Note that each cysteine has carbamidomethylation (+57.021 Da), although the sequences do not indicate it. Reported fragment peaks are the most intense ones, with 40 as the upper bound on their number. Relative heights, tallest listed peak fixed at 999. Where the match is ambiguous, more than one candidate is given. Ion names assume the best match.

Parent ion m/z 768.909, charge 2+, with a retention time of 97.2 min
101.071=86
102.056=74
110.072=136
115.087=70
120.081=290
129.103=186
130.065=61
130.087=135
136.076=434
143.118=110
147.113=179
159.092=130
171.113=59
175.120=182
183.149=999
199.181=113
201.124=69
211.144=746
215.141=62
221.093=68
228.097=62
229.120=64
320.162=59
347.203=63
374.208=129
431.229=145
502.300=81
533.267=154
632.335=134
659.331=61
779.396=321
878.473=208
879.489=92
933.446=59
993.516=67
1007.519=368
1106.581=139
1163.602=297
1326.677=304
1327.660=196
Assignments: 175.120 [y_1 +R]; 347.203 [y_3 +TA]; 533.267 [y_5 +GE]; 632.335 [y_6 +V]; 779.396 [y_7 +F]; 878.473 [y_8 +V]; 1007.519 [y_9 +E]; 1106.581 [y_10 +V]; 1163.602 [y_11 +G]; 1326.677 [y_12 +Y]; 211.144 [b_2 +PL]; 374.208 [b_3 +Y]; 431.229 [b_4 +G]; 659.331 [b_6 +VE]; 183.149 [a_2]; 221.093 [internal YG]; 320.162 [internal YGV]; 102.056 [immonium E]; 120.081 [immonium F]; 136.076 [immonium Y]
Shortlist:
#1 PLYGVEVFVGETAR [confident, 99%]
Theoretical neutral mass: 1535.7984 Da
Share of listed intensity explained: 72%
Bonds covered: 10 of 13
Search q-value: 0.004
Organism: Mus musculus
Observed mass: 1535.803 Da
Order not shown by the fragments: P1-L2, G10-E11, T12-A13

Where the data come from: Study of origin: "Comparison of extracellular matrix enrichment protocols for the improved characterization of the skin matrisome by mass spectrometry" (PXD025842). The sample material stems from Mus musculus. The sample: material: back skin; extract: enzymatic decellularization (phospholipase A2). The enzyme used for digestion was trypsin. Instrument of acquisition: Q Exactive HF.